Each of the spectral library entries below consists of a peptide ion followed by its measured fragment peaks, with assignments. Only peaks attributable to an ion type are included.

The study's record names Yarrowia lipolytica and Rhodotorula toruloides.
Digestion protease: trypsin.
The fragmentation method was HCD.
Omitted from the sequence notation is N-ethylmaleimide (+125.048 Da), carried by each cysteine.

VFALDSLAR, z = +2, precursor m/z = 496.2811
745.42,100 (y7+)
219.15,49 (a2+)
247.14,29 (b2+)
674.38,29 (y6+)
120.08,25 (imm F)
561.30,25 (y5+)
892.49,20 (y8+)
318.18,13 (b3+)
446.27,12 (y4+)
446.75,4 (y8++)
219.11,4 (FA internal)
175.12,3 (y1+)
191.12,2 (FA-CO internal)
359.24,2 (y3+)
246.16,2 (y2+)
332.20,1 (FAL internal)
P(correct): 0.99

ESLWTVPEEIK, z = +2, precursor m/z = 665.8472
615.33,100 (y5+)
815.45,99 (y7+)
1001.53,65 (y8+)
714.40,35 (y6+)
159.09,31 (imm W)
312.15,24 (b3-H2O+)
199.07,14 (b2-H2O+)
330.16,12 (b3+)
217.08,10 (b2+)
498.23,10 (b4-H2O+)
356.14,9 (PEE internal)
469.23,8 (PEEI internal)
1114.60,8 (y9+)
300.17,8 (LW internal)
599.28,7 (b5-H2O+)
260.19,6 (y2+)
501.27,6 (y8++)
516.24,6 (b4+)
488.25,6 (a4+)
698.35,5 (b6-H2O+)
548.80,5 (y9-H2O++)
272.17,4 (LW-CO internal)
189.09,4 (a2+)
492.75,4 (y8-NH3++)
147.11,4 (y1+)
983.52,4 (y8-H2O+)
389.24,3 (y3+)
369.19,3 (SLW-H2O internal)
492.26,3 (y8-H2O++)
129.10,2 (y1-H2O+)
597.32,2 (y5-H2O+)
371.23,2 (y3-H2O+)
617.29,2 (b5+)
1183.64,2 (y10-H2O+)
173.13,2 (SL-CO internal)
201.12,2 (SL internal)
387.20,2 (SLW internal)
227.10,2 (PE internal)
797.43,2 (y7-H2O+)
308.17,2 (y5++)
P(correct): 0.99

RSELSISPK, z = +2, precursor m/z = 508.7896
773.41,100 (b7+)
244.16,80 (y2+)
499.78,32 (prec-H2O++)
686.38,26 (b6+)
745.42,20 (a7+)
755.40,19 (b7-H2O+)
226.15,18 (y2-H2O+)
331.20,17 (y3+)
658.39,16 (a6+)
500.28,15 (prec-NH3++)
573.30,11 (b5+)
147.11,10 (y1+)
129.10,10 (y1-H2O+)
387.21,5 (b7++)
378.20,5 (b7-H2O++)
486.27,4 (b4+)
860.47,4 (y8+)
756.39,4 (b7-NH3+)
555.29,3 (b5-H2O+)
644.39,3 (y6+)
130.08,3 (y1-NH3+)
531.31,2 (y5+)
157.10,2 (SP-CO internal)
373.18,2 (b3+)
185.09,2 (SP internal)
334.69,2 (b6-H2O++)
313.19,2 (y3-H2O+)
227.14,2 (y2-NH3+)
668.37,1 (b6-H2O+)
444.28,1 (y4+)
P(correct): 0.99

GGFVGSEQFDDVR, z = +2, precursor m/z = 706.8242
1052.46,100 (y9+)
120.08,36 (imm F)
262.12,31 (b3+)
995.45,24 (y8+)
274.19,24 (y2+)
779.37,13 (y6+)
333.19,12 (a4+)
908.41,11 (y7+)
1151.54,11 (y10+)
651.31,10 (y5+)
576.27,7 (y10++)
389.21,6 (y3+)
175.12,5 (y1+)
1034.46,5 (y9-H2O+)
361.18,5 (b4+)
762.33,5 (b8+)
P(correct): 0.99